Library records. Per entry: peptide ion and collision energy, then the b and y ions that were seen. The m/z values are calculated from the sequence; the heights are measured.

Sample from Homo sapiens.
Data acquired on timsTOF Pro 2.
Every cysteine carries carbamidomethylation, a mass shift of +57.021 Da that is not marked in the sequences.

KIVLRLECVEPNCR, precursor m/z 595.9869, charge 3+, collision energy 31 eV
335.150	158	y2
341.255	254	b3
506.802	309	b8²⁺
546.245	810	y4
556.336	328	b9²⁺
620.858	331	b10²⁺
675.288	229	y5
723.353	216	y11²⁺
772.887	792	y12²⁺
774.356	241	y6
829.429	999	y13²⁺
934.387	170	y7
1012.597	223	b8
1240.708	164	b10

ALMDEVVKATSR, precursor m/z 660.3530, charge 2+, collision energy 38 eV
363.199	335	y3
431.196	293	b4
434.236	866	y4
560.238	371	b5
562.331	692	y5
659.307	179	b6
661.399	999	y6
758.375	128	b7
760.468	472	y7
889.510	188	y8
957.507	55	b9
1004.537	582	y9
1135.578	564	y10
1145.587	215	b11

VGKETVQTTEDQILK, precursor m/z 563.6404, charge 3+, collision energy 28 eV
260.197	354	y2
371.708	476	b7²⁺
373.281	389	y3
422.232	709	b8²⁺
474.256	209	y8²⁺
501.340	378	y4
515.282	505	b5
537.277	523	b10²⁺
538.285	999	y9²⁺
614.351	476	b6
616.366	540	y5
742.409	273	b7
745.409	180	y6
766.912	436	y13²⁺
795.423	436	y14²⁺
843.457	488	b8
846.457	441	y7
947.504	627	y8
1075.563	285	y9
1174.631	314	y10

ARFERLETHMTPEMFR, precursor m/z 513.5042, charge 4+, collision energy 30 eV
340.165	161	y5²⁺
387.224	215	b6²⁺
451.746	166	b7²⁺
453.228	225	y3
502.270	501	b8²⁺
504.257	58	b4
570.799	304	b9²⁺
582.270	260	y4
636.319	139	b10²⁺
679.323	999	y5
686.843	221	b11²⁺
780.371	135	y6
799.891	124	b13²⁺
911.411	105	y7

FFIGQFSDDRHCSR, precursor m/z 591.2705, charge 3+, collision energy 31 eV
295.144	183	b2
358.174	286	y5²⁺
408.228	200	b3
415.688	286	y6²⁺
422.182	251	y3
516.717	420	y8²⁺
559.241	369	y4
590.252	320	y9²⁺
654.281	231	y10²⁺
682.792	999	y11²⁺
715.342	127	y5
739.334	802	y12²⁺
812.868	296	y13²⁺
830.369	279	y6

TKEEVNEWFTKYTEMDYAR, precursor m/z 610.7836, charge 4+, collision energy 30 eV
409.219	267	y3
415.698	418	b7²⁺
488.235	172	b4
524.246	323	y4
524.724	340	y8²⁺
587.304	314	b5
588.771	418	y9²⁺
639.295	319	y10²⁺
655.287	271	y5
701.346	327	b6
712.829	999	y11²⁺
784.329	198	y6
805.869	491	y12²⁺
830.389	233	b7
885.377	95	y7
1048.440	207	y8
1176.535	129	y9

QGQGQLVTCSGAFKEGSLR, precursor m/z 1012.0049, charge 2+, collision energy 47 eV
432.257	766	y4
612.310	807	b6
1059.489	999	b10
1187.547	931	b12
1211.584	397	y11
1312.631	438	y12
1411.700	657	y13

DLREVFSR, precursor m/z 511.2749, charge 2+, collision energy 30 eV
229.118	999	b2
262.151	672	y2
385.219	588	b3
409.219	439	y3
508.288	765	y4
514.262	588	b4
613.330	850	b5
637.330	803	y5
760.399	290	b6
847.431	831	b7